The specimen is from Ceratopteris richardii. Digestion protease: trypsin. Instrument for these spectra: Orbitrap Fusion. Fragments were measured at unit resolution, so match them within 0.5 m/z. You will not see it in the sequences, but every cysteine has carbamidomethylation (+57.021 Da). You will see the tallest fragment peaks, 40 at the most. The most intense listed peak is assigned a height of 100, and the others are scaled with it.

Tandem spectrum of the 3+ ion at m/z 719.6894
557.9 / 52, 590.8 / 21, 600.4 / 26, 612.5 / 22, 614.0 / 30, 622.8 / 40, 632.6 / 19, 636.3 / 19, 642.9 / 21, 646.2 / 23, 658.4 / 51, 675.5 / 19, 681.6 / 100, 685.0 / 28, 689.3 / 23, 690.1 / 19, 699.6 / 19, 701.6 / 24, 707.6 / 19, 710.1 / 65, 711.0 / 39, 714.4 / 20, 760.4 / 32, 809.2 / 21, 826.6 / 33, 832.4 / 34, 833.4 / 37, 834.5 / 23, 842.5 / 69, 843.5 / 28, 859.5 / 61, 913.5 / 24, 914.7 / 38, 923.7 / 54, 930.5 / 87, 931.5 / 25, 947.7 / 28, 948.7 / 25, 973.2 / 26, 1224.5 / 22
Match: DFDKNDLEHLGIANASLER [strong]
Modified residues: none | Matched intensity: 33% | Bond coverage: 9 of 18 | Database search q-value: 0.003 | Protein: 4-coumarate--CoA ligase (KP509_25G005600, A0A8T2RMJ8) | Protein's organism: Ceratopteris richardii | Neutral mass: 2156.046 Da
Peak labels: b9²⁺ 557.9, y11²⁺ 590.8, y17³⁺ 632.6, b11²⁺ 642.9, y18³⁺ 681.6, y6 689.3, b12²⁺ 699.6, y7 760.4, y15²⁺ 826.6, y9-NH3 913.5, y9 930.5, y9 isotope 931.5